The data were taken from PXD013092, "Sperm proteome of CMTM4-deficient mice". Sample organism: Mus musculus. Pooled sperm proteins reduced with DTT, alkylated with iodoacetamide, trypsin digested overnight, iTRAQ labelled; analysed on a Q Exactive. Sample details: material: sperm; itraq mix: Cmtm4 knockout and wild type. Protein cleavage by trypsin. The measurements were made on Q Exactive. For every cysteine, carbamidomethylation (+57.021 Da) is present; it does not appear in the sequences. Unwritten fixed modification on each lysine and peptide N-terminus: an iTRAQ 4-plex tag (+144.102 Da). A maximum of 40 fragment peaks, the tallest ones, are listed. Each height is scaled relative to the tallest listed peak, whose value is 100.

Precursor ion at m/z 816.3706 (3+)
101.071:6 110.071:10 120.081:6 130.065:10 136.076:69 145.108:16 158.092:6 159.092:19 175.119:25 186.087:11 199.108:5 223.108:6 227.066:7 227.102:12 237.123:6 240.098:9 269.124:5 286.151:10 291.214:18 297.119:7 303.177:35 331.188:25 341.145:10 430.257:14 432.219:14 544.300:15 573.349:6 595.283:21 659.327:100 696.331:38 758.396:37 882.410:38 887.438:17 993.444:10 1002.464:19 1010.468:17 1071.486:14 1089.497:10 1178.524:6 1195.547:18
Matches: {"WVNDVEDSYGQQWTYEQR": "99%"}
Modified residues: only the fixed ones
Molecular formula: C106[13C]3H151N28[15N]O36
Theoretical neutral mass: 2446.0948 Da
Share of listed intensity explained: 84%
Bonds covered: 16 of 17
From protein: Sodium/potassium-transporting ATPase subunit alpha-1 (Atp1a1, Q8VDN2)
Labelled peaks:
y1	175.119
y2	303.177
y3	432.219
y4	595.283
y5	696.331
y6	882.410
y7	1010.468
y9	1195.547
b1	331.188
b2	430.257
b3	544.300
b4	659.327
b5	758.396
b6	887.438
b7	1002.464
b8	1089.497
y1-NH3	158.092
y2-NH3	286.151
y7-NH3	993.444
y9-NH3	1178.524
b8-H2O	1071.486
int(GQ)	186.087
imm. Q	101.071
imm. Y	136.076
imm. W	159.092
whole tag	145.108